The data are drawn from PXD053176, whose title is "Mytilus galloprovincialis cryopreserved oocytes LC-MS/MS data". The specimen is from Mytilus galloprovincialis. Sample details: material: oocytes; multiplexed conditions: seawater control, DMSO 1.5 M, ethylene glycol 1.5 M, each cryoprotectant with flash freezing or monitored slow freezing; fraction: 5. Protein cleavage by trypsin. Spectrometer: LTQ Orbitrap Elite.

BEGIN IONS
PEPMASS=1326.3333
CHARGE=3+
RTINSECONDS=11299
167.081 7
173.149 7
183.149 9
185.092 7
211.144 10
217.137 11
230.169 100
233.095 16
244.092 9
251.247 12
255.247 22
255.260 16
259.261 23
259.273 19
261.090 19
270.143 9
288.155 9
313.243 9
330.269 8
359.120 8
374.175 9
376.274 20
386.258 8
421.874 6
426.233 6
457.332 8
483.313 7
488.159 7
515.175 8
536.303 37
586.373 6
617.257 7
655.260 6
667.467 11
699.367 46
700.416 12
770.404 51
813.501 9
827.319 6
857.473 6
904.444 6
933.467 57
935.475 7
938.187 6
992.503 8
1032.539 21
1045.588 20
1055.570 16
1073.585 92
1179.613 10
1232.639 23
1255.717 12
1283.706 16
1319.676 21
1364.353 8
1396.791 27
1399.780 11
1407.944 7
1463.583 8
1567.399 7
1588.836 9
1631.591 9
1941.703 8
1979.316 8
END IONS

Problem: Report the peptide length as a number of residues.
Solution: 31 amino acid residues.

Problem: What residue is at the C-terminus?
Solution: Lysine, K.

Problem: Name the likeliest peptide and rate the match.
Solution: EMLNEVK[TMT6plex]PLISSEDNEEAMLGVSSLVYAYC[Carbamidomethyl]K[TMT6plex]
Conf.: 99%

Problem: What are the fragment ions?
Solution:
183.149	PL-CO internal
211.144	PL internal
230.169	whole tag
233.095	a2
244.092	NE internal
261.090	b2
270.143	ISS-H2O internal
288.155	ISS internal
359.120	EDN internal
374.175	b3
376.274	y1
457.332	VK[TMT6plex] internal
488.159	EDNE internal
536.303	y2
586.373	EVK[TMT6plex] internal
617.257	b5
667.467	VK[TMT6plex]PL internal
699.367	y3
700.416	NEVK[TMT6plex] internal
770.404	y4
933.467	y5
1032.539	y6
1045.588	a7
1055.570	b7-H2O
1073.585	b7
1232.639	y8
1255.717	a9
1283.706	b9
1319.676	y9
1396.791	b10
1588.836	y12

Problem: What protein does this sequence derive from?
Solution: Vitellogenin domain-containing protein (MGAL_10B076141, A0A8B6HLJ4), residues 424 to 454.

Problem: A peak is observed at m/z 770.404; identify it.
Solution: The peak at m/z 770.404 comes from y4, that is, the last 4 residues (AYCK), charge 1+.

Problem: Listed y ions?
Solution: y1, y2, y3, y4, y5, y6, y8, y9 and y12.

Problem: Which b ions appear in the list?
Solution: b2, b3, b5, b7, b9 and b10.